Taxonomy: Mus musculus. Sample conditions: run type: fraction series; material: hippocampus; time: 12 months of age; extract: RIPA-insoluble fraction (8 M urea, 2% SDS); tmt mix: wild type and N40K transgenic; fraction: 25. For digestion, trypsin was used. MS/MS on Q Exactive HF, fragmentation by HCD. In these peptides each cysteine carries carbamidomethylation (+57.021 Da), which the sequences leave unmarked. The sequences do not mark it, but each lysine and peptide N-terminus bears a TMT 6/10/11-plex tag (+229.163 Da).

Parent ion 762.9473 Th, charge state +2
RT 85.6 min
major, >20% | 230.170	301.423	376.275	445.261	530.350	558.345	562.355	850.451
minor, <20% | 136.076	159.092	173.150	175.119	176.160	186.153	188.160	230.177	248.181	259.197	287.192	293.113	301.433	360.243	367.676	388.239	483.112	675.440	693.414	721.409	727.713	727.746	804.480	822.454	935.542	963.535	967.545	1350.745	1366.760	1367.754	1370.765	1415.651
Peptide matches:
1) GTGLYELWK (99%)
PTMs: only the fixed ones; Mass error: +3.1 ppm; Explained intensity: 78%; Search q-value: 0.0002; Source protein: Elongator complex protein 3 (Elp3, Q9CZX0); Position in protein: 325-333; Species: Mus musculus
Peak annotations:
376.275	y1
562.355	y2
675.440	y3
804.480	y4
967.545	y5
287.192	b1
388.239	b2
445.261	b3
558.345	b4
721.409	b5
850.451	b6
963.535	b7
259.197	a1
360.243	a2
530.350	a4
693.414	a5
822.454	a6
935.542	a7
293.113	internal-YE
136.076	imm(Y)
159.092	imm(W)
230.170	intact tag